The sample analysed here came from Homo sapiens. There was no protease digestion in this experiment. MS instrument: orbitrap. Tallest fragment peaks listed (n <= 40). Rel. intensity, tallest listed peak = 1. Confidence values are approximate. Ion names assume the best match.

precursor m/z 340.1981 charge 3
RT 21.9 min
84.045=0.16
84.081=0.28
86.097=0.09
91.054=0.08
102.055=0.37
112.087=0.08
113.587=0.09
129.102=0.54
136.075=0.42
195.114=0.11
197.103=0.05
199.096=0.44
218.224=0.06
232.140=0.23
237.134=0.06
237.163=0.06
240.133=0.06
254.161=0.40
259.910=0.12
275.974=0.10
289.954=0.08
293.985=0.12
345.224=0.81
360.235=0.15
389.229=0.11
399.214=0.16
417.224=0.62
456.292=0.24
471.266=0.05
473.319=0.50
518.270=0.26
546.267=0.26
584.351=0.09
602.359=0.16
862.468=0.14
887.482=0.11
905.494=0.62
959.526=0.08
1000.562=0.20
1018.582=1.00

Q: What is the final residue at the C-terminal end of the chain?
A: Leucine or isoleucine (L/I)

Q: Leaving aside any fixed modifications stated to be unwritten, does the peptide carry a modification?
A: Modifications to report: none.

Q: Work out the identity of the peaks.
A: 345.224: y3, 473.319: y4, 237.163: y4(2+), 602.359: y5, 862.468: y7, 254.161: b2, 417.224: b3, 546.267: b4, 887.482: b7, 456.292: y4-NH3, 584.351: y5-H2O, 237.134: b2-NH3, 399.214: b3-H2O, 389.229: a3, 518.270: a4, 1018.582: prec, 471.266: internal-EKGR, 84.045: E-H2O immonium, 84.081: K-NH3 immonium, 86.097: L/I immonium, 102.055: E immonium, 112.087: R-NH3 immonium, 136.075: Y immonium

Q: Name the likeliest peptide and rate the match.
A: RPYEKGRL
Match confidence: 99%
Other contenders: -